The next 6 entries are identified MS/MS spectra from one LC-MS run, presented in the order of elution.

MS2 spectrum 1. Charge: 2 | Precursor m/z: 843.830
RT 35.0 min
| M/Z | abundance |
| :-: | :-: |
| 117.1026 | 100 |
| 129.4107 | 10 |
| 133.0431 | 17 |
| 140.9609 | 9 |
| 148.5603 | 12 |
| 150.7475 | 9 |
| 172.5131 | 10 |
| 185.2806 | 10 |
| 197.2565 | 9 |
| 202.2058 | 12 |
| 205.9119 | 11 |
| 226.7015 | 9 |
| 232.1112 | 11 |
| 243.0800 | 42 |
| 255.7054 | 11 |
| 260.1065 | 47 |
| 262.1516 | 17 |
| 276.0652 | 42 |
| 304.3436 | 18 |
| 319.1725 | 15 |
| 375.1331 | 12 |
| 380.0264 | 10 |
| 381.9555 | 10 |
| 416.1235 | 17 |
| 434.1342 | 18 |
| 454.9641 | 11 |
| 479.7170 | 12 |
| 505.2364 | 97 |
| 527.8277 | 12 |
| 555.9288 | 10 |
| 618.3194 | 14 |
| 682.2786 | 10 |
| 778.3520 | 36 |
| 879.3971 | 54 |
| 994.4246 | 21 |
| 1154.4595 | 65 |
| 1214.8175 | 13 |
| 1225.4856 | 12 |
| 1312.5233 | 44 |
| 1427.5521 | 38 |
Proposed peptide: VC[+57.0215]DSAC[+57.0215]DTC[+57.0215]IGEGSR, very strong, 99%
Intensity explained: 60%
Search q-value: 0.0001
Measured neutral mass: 1685.645 Da
Ion assignments: {"y5": 505.2364, "y10": 1154.4595, "y8": 879.3971, "b2": 260.1065, "y12": 1312.5233, "int. C[+57.0215]D": 276.0652, "y13": 1427.5521, "y7": 778.3520, "y9": 994.4246, "int. C[+57.0215]DSA": 434.1342, "y2": 262.1516, "immonium C(cam)": 133.0431, "y3": 319.1725, "y6": 618.3194, "b3": 375.1331, "y11": 1225.4856, "a2": 232.1112}

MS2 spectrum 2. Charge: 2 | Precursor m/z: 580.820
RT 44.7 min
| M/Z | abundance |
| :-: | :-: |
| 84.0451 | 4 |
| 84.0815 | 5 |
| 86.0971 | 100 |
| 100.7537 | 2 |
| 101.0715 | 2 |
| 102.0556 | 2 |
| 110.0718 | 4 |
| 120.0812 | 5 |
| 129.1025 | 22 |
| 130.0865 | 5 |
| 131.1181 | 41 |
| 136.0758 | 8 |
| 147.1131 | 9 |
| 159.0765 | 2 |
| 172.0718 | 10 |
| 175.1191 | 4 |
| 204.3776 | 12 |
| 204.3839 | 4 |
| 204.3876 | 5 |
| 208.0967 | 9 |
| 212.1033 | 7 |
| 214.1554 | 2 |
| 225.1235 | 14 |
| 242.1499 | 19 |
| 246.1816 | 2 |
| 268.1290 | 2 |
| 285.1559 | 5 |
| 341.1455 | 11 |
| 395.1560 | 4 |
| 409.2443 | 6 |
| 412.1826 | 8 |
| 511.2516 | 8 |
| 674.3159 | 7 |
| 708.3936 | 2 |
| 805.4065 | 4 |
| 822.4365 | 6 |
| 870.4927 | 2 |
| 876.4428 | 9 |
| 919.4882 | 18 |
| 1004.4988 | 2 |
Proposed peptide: LQPNEAVYVK, very strong, 99%
Intensity explained: 69%
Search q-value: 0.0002
Measured neutral mass: 1159.625 Da
Ion assignments: {"immonium L/I": 86.0971, "y1-18": 129.1025, "b2": 242.1499, "y8": 919.4882, "b2-17": 225.1235, "int. PNE": 341.1455, "y1": 147.1131, "int. PNEA": 412.1826, "int. PNEAV": 511.2516, "immonium Y": 136.0758, "int. PNEAVY": 674.3159, "int. PN": 212.1033, "y3": 409.2443, "y7": 822.4365, "immonium K-17": 84.0815, "y1-17": 130.0865, "y7-17": 805.4065, "immonium E-18": 84.0451, "immonium E": 102.0556, "a2": 214.1554, "immonium Q": 101.0715, "y6": 708.3936, "y2": 246.1816}

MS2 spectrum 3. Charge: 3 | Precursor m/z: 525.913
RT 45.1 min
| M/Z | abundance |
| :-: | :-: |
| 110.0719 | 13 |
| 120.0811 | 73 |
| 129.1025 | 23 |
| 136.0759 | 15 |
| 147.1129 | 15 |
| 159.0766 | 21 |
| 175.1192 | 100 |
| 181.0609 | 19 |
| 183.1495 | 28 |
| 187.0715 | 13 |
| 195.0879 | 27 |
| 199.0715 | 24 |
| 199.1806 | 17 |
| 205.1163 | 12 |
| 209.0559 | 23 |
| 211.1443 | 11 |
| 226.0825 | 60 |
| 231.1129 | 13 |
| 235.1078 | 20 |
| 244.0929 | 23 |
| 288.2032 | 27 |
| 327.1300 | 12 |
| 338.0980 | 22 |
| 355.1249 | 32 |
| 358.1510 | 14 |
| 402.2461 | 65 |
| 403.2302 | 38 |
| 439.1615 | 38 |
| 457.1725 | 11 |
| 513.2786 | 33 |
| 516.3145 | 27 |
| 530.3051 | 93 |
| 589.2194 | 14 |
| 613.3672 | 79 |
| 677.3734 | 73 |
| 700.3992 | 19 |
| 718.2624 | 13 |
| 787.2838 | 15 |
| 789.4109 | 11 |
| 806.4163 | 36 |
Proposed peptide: GHYC[+57.0215]AESASPILDR, very strong, 99%
Intensity explained: 31%
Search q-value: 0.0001
Measured neutral mass: 1574.717 Da
Ion assignments: {"y1": 175.1192, "y5": 613.3672, "y3": 403.2302, "y4": 516.3145, "b2": 195.0879, "y6": 700.3992, "immonium Y": 136.0759, "b7-18": 787.2838, "b3": 358.1510, "b5": 589.2194, "immonium H": 110.0719, "b6": 718.2624}

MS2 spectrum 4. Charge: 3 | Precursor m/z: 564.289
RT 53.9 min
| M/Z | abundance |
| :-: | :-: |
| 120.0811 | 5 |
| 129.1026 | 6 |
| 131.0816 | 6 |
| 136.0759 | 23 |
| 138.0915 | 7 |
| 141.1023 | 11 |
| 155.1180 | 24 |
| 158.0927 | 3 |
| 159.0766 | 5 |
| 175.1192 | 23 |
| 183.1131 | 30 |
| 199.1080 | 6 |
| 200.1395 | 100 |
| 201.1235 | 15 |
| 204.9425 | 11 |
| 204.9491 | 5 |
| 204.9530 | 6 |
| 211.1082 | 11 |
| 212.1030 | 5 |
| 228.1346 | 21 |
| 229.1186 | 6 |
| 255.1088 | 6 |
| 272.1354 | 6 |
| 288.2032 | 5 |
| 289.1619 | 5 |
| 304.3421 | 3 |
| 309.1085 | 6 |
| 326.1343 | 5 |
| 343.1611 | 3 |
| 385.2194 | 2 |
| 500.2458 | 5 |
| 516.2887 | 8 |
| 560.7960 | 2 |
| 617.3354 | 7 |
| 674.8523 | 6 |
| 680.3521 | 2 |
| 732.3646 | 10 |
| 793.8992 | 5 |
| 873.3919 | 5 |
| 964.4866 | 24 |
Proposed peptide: NLDIDRPSYTNLNR, very strong, 99%
Intensity explained: 64%
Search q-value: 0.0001
Measured neutral mass: 1689.845 Da
Ion assignments: {"a2": 200.1395, "y8": 964.4866, "y1": 175.1192, "immonium Y": 136.0759, "b2": 228.1346, "int. LD-28": 201.1235, "b2-17": 211.1082, "y12^2": 732.3646, "y4": 516.2887, "y5": 617.3354, "int. LD": 229.1186, "y11^2": 674.8523, "y2-17": 272.1354, "y2": 289.1619, "int. DIDR": 500.2458, "b3-17": 326.1343, "b3": 343.1611, "y1-17": 158.0927, "y9^2": 560.7960, "y3-17": 385.2194}

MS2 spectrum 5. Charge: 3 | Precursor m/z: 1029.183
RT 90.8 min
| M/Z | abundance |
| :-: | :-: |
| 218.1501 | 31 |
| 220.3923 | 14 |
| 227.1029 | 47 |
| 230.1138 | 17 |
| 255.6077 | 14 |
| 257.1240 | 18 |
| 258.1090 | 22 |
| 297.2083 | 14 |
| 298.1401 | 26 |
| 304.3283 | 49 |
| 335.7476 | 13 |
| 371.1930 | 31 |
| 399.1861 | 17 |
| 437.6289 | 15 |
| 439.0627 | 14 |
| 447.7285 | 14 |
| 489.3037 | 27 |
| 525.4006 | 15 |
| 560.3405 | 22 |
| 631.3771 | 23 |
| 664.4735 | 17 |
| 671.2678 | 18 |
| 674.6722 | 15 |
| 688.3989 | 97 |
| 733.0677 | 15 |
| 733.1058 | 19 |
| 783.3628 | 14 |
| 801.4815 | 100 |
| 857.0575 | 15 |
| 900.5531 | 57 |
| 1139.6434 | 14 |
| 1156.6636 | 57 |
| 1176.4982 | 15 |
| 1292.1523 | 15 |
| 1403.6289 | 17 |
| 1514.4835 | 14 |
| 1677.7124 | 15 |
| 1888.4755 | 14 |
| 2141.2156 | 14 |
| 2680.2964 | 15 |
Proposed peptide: QEIMDAC[+57.0215]QSLLNPEATQQQVLGAATAVAK, strong, 90%
Intensity explained: 66%
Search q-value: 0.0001
Measured neutral mass: 3084.527 Da
Ion assignments: {"y9": 801.4815, "y8": 688.3989, "y10": 900.5531, "y12": 1156.6636, "int. PE": 227.1029, "y2": 218.1501, "b3": 371.1930, "y5": 489.3037, "int. PEA": 298.1401, "y7": 631.3771, "y6": 560.3405, "b2": 258.1090, "b6-17": 671.2678, "int. QQ": 257.1240, "a2": 230.1138, "b12": 1403.6289, "int. PEAT": 399.1861, "b10": 1176.4982, "y12-17": 1139.6434}

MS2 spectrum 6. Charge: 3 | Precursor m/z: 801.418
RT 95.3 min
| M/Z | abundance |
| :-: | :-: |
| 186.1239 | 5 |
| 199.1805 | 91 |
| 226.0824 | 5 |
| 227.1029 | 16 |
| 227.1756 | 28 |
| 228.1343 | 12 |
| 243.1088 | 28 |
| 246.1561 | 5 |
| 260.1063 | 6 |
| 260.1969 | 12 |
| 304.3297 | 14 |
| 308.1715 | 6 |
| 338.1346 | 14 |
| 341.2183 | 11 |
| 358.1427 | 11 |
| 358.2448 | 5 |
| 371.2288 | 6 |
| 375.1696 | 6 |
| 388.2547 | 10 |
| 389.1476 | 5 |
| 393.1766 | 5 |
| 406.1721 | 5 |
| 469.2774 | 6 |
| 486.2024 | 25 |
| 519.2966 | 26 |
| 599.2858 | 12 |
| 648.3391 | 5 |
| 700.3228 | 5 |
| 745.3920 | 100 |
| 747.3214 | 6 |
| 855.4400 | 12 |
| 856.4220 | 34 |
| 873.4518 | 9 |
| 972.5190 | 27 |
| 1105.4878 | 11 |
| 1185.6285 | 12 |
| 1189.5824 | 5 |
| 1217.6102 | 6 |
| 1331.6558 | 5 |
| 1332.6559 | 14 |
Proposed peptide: LLNQYFGHLMNVVQPEMQLK, very strong, 99%
Intensity explained: 84%
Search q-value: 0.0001
Measured neutral mass: 2401.232 Da
Ion assignments: {"y6": 745.3920, "a2": 199.1805, "y7-17": 856.4220, "b2": 227.1756, "int. NQ": 243.1088, "y8": 972.5190, "y4": 519.2966, "int. QPEM": 486.2024, "int. PE": 227.1029, "y7-18": 855.4400, "int. LN": 228.1343, "y10": 1185.6285, "y2": 260.1969, "int. PEMQL": 599.2858, "b3": 341.2183, "int. PEM": 358.1427, "y3": 388.2547, "y7": 873.4518, "int. MQ": 260.1063, "int. GHL": 308.1715, "b4": 469.2774, "y3-17": 371.2288, "b10": 1217.6102, "b11": 1331.6558, "y5": 648.3391, "int. EMQ": 389.1476, "int. NQY": 406.1721}

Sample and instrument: Protease for the digest: trypsin. MS used: Q Exactive.